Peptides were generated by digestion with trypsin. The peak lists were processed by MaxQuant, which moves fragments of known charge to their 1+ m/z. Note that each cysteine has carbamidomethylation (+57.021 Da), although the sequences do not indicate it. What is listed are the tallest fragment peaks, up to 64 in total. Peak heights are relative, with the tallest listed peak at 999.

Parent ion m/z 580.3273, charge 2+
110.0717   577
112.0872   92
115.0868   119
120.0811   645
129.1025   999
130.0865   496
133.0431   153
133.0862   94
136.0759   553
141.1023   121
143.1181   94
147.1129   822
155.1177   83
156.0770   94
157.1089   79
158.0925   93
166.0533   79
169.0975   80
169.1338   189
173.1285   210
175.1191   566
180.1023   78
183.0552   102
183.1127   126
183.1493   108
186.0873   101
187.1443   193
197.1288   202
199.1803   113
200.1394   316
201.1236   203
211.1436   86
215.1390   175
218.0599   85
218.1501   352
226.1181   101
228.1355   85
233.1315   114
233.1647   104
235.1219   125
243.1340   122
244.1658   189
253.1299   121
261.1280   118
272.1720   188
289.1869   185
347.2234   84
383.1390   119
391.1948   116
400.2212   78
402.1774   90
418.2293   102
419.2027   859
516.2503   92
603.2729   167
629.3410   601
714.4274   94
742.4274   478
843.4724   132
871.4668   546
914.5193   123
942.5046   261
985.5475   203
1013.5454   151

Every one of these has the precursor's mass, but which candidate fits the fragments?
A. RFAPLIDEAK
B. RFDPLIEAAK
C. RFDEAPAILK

Answer B: RFDPLIEAAK. Totals of matched b and y ions: 4 for A, 10 for B and 3 for C.

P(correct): 0.99
Ion assignments:
| m/z | ion |
|---|---|
| 112.09 | imm(R-NH3) |
| 120.08 | imm(F) |
| 129.10 | y1-H2O |
| 130.09 | y1-NH3 |
| 147.11 | y1 |
| 183.15 | int. PL-CO |
| 200.14 | y2-H2O |
| 201.12 | y2-NH3 |
| 211.14 | int. PL |
| 215.14 | int. IE-CO |
| 218.15 | y2 |
| 243.13 | int. IE |
| 289.19 | y3 |
| 400.22 | y4-H2O |
| 402.18 | b3-NH3 |
| 418.23 | y4 |
| 419.20 | b3 |
| 629.34 | b5 |
| 714.43 | a6 |
| 742.43 | b6 |
| 843.47 | a7 |
| 871.47 | b7 |
| 942.50 | b8 |
| 985.55 | a9 |
| 1013.55 | b9 |